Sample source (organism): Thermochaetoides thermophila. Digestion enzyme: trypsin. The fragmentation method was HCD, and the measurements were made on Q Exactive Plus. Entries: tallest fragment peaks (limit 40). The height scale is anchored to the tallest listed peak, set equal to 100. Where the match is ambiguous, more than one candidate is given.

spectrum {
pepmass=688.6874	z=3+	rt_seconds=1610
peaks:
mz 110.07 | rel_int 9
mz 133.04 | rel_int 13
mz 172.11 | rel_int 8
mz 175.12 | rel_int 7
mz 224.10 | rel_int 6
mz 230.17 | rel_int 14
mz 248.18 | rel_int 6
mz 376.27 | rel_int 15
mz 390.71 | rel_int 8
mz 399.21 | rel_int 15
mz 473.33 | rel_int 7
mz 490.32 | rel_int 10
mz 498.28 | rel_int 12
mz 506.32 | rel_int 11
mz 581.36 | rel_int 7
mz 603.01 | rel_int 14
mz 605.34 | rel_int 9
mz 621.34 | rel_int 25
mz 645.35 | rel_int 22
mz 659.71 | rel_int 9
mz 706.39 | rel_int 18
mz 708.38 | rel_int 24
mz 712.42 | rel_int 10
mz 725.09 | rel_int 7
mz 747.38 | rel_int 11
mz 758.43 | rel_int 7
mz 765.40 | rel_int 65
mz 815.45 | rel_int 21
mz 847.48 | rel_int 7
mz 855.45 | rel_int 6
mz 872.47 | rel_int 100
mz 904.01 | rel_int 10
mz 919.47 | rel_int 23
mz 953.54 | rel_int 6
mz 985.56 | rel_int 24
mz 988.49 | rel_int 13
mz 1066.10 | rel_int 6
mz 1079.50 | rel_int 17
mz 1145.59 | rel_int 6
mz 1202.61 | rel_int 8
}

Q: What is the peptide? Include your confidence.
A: (tmt)-YLN(deam)SGPGC(cam)IGGLFVHSR
Confidence: almost certain, 99%

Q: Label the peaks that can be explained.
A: 175.12 [y1], 399.21 [y3], 498.28 [y4], 645.35 [y5], 758.43 [y6], 815.45 [y7], 872.47 [y8], 985.56 [y9], 1145.59 [y10], 1202.61 [y11], 506.32 [b2], 621.34 [b3], 708.38 [b4], 765.40 [b5], 919.47 [b7], 1079.50 [b8], 855.45 [y8-NH3], 747.38 [b5-H2O], 110.07 [H immonium], 133.04 [C(cam) immonium], 230.17 [intact tag]

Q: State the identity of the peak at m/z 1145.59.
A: The signal at m/z 1145.59 is annotated y10: the last 10 residues (CIGGLFVHSR), charge 1+.

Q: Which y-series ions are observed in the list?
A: y1, y3, y4, y5, y6, y7, y8, y9, y10 and y11.